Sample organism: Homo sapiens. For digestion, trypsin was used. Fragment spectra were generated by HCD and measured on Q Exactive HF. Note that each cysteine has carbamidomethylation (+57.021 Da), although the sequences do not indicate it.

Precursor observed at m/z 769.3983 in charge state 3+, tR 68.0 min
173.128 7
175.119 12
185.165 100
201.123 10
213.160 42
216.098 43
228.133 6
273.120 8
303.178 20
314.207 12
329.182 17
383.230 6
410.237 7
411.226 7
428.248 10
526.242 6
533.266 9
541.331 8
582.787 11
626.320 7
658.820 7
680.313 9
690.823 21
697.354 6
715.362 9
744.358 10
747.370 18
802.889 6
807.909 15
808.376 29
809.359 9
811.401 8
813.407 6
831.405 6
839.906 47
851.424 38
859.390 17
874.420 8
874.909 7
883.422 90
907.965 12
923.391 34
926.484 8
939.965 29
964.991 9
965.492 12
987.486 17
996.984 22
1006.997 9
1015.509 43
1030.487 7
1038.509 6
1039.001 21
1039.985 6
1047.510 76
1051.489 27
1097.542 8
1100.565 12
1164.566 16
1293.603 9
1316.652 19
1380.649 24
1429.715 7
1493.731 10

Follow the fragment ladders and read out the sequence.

The precursor appears at m/z 769.3983 with charge 3+; its neutral mass is 2305.173 Da.

Take water plus a proton (19.018) as the start and read the y series from the C-terminus:
y1 175.119: +156.101 = R
y2 303.178: +128.059 = Q
y4 533.266: +230.088 = a gap consistent with E + T
y5 680.313: +147.047 = M(+15.99)
y6 808.376: +128.063 = Q
y7 923.391: +115.015 = D
y8 1051.489: +128.098 = K
y9 1164.566: +113.077 = L/I
y10 1293.603: +129.037 = E
y11 1380.649: +87.046 = S
y12 1493.731: +113.082 = L/I
Step from the final y ion to the whole peptide (MH+): 812.45 = an unread stretch

b series, N-terminal end first, starting from the mass of a proton (1.007):
b2 213.160: +212.153 = a gap consistent with L/I + V
b3 314.207: +101.047 = T
b4 428.248: +114.041 = N
b5 541.331: +113.083 = L/I

Across the two ladders, b 541.331 to the complement of y 1493.731: 272.13 = an unread stretch

That gives [gap 212.153]TNL[gap 272.13]LSELKDQM(ox)[gap 230.088]QR; these steps do not settle the rest. Leu and Ile weigh the same, so both are written L.

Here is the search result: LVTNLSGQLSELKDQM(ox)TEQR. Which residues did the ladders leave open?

- LV: calculated 212.152, observed 212.153
- SGQ: calculated 272.112, observed 272.13
- TE: calculated 230.090, observed 230.088
The whole peptide comes to 2305.158 Da, against 2305.173 measured.

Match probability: 99%
Peak annotations: 185.165 a2, 883.422 y15^2, 1047.510 y18^2, 839.906 y14^2, 1015.509 y18-CH4SO^2, 216.098 internal TN, 213.160 b2, 851.424 y15-CH4SO^2, 923.391 y7, 939.965 y16^2, 808.376 y6, 1051.489 y8, 1380.649 y11, 996.984 y17^2, 1039.001 y18-NH3^2, 690.823 y11^2, 303.178 y2, 1316.652 y11-CH4SO, 747.370 y12^2, 329.182 internal TNL, 987.486 y8-CH4SO, 859.390 y7-CH4SO, 1164.566 y9, 807.909 y14-CH4SO^2, 314.207 b3, 907.965 y16-CH4SO^2, 175.119 y1, 1100.565 y9-CH4SO, 965.492 y17-CH4SO^2+i, 582.787 y9^2, 201.123 internal VT, 1493.731 y12, 428.248 b4, 744.358 y6-CH4SO, 680.313 y5, 1293.603 y10, 964.991 y17-CH4SO^2, 533.266 y4, 811.401 y13^2, 273.120 internal SGQ, 541.331 b5, 874.420 y15-H2O^2, 411.226 b4-NH3, 173.128 internal VT-CO, 874.909 y15-NH3^2, 410.237 b4-H2O, 802.889 y13-NH3^2, 831.405 y14-NH3^2, 228.133 internal NL, 1038.509 y18-H2O^2, 526.242 y8^2